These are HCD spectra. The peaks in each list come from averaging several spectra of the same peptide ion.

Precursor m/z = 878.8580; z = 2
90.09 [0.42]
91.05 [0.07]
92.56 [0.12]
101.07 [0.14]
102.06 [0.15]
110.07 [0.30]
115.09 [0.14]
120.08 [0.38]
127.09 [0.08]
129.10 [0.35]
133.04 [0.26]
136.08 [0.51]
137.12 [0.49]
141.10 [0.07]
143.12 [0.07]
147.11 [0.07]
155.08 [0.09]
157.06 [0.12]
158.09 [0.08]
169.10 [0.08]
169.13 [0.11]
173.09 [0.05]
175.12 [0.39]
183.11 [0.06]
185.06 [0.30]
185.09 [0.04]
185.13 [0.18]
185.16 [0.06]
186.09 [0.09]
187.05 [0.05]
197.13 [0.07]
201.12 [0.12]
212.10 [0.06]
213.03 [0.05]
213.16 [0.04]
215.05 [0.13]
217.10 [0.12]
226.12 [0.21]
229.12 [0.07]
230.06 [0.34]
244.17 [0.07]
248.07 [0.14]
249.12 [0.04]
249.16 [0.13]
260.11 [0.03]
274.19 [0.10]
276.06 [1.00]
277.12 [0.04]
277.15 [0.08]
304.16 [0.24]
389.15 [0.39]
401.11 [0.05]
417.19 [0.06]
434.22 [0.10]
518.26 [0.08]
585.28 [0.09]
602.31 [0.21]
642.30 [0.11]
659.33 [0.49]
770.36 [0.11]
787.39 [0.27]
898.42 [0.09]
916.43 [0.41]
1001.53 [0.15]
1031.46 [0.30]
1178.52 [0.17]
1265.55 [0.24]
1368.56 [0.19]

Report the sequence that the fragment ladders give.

For precursor m/z 878.8580 and charge 2+: neutral mass 1755.701 Da.

y series, reading in from the C-terminus, initial value water plus a proton (19.018):
y1 175.12: +156.10 = R
y2 274.19: +99.07 = V
y? 434.22: +160.03 = a gap that fits C + G (order open)
y? 602.31: +168.09 = a gap that fits A + P (order open)
y? 659.33: +57.02 = G
y? 787.39: +128.06 = Q
y? 916.43: +129.04 = E
y? 1031.46: +115.03 = D
y? 1178.52: +147.06 = F
y? 1265.55: +87.03 = S
y? 1368.56: +103.01 = C
Remainder from the last y ion to MH+: 388.15 = a gap that this step does not resolve

For the b series, read from the N-terminus and start from a proton (1.007):
b? 276.06: +275.05 = a gap that this step does not resolve
b? 389.15: +113.09 = L/I

Putting the steps together: [275.05 Da]LCSFDEQG[168.09 Da][160.03 Da]VR. This is not a full sequence. L = Leu or Ile.

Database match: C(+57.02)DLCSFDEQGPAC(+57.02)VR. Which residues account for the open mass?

275.05: C(+57.02)D, 275.058 by calculation
168.09: PA, 168.090 by calculation
160.03: C(+57.02), 160.031 by calculation
Its calculated mass is 1755.701 Da, and the precursor gives 1755.701.

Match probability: 99%
Identified fragments: 101.07 [immonium Q], 102.06 [immonium E], 120.08 [immonium F], 127.09 [GP-CO internal], 133.04 [a1], 141.10 [PA-CO internal], 155.08 [GP internal], 158.09 [y1-NH3], 169.10 [PA internal], 175.12 [y1], 186.09 [QG internal], 201.12 [DL-CO internal], 217.10 [LC internal], 226.12 [GPA internal], 229.12 [DL internal], 248.07 [a2], 260.11 [C(+57.02)V internal], 274.19 [y2], 276.06 [b2], 389.15 [b3], 417.19 [y3-NH3], 434.22 [y3], 585.28 [y5-NH3], 602.31 [y5], 642.30 [y6-NH3], 659.33 [y6], 770.36 [y7-NH3], 787.39 [y7], 898.42 [y8-H2O], 916.43 [y8], 1031.46 [y9], 1178.52 [y10], 1265.55 [y11], 1368.56 [y12]